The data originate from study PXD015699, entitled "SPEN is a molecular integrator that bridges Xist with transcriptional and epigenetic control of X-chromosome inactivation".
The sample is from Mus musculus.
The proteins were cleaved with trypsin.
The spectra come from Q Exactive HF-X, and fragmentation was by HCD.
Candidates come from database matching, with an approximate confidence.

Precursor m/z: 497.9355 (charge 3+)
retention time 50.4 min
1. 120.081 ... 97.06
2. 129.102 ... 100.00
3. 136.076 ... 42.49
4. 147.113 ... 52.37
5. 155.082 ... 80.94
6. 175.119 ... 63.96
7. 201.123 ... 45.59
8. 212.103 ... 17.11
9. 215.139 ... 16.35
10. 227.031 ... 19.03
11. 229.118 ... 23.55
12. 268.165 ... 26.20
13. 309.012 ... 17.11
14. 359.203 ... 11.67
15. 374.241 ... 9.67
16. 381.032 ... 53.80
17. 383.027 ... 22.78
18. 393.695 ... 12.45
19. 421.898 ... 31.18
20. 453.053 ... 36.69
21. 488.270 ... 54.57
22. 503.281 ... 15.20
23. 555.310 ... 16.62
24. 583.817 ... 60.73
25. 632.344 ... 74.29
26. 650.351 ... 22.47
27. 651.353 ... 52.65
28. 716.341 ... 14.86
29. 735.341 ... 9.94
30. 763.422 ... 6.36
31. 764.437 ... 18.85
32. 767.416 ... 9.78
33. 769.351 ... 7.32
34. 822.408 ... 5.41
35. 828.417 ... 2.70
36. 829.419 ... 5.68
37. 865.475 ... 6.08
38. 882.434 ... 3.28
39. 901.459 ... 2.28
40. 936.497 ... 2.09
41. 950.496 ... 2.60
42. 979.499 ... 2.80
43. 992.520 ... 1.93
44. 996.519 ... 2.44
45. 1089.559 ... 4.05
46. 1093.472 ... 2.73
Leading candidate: LDPGLPLGPGERDR [99%]
PTMs: none; Chemical formula: C64H106N20O21; Error: +0.4 ppm; Matched intensity: 32%; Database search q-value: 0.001; Protein's organism: Mus musculus; Measured neutral mass: 1490.785 Da; Residues the ladder does not order: L1-D2, P6-L7, G8-D13
Fragment ions:
1. 120.081 ... 97.06 "n/a"
2. 129.102 ... 100.00 "n/a"
3. 136.076 ... 42.49 "n/a"
4. 147.113 ... 52.37 "n/a"
5. 155.082 ... 80.94 "n/a"
6. 175.119 ... 63.96 "y1"
7. 201.123 ... 45.59 "a2"
8. 212.103 ... 17.11 "internal-GPG"
9. 215.139 ... 16.35 "n/a"
10. 227.031 ... 19.03 "n/a"
11. 229.118 ... 23.55 "b2"
12. 268.165 ... 26.20 "internal-PGL"
13. 309.012 ... 17.11 "n/a"
14. 359.203 ... 11.67 "n/a"
15. 374.241 ... 9.67 "n/a"
16. 381.032 ... 53.80 "n/a"
17. 383.027 ... 22.78 "n/a"
18. 393.695 ... 12.45 "y7++"
19. 421.898 ... 31.18 "y12+++"
20. 453.053 ... 36.69 "n/a"
21. 488.270 ... 54.57 "n/a"
22. 503.281 ... 15.20 "n/a"
23. 555.310 ... 16.62 "y10++"
24. 583.817 ... 60.73 "y11++"
25. 632.344 ... 74.29 "y12++"
26. 650.351 ... 22.47 "n/a"
27. 651.353 ... 52.65 "n/a"
28. 716.341 ... 14.86 "n/a"
29. 735.341 ... 9.94 "n/a"
30. 763.422 ... 6.36 "n/a"
31. 764.437 ... 18.85 "n/a"
32. 767.416 ... 9.78 "n/a"
33. 769.351 ... 7.32 "n/a"
34. 822.408 ... 5.41 "n/a"
35. 828.417 ... 2.70 "n/a"
36. 829.419 ... 5.68 "n/a"
37. 865.475 ... 6.08 "n/a"
38. 882.434 ... 3.28 "y8-NH3"
39. 901.459 ... 2.28 "n/a"
40. 936.497 ... 2.09 "n/a"
41. 950.496 ... 2.60 "n/a"
42. 979.499 ... 2.80 "y9-NH3"
43. 992.520 ... 1.93 "n/a"
44. 996.519 ... 2.44 "y9"
45. 1089.559 ... 4.05 "n/a"
46. 1093.472 ... 2.73 "n/a"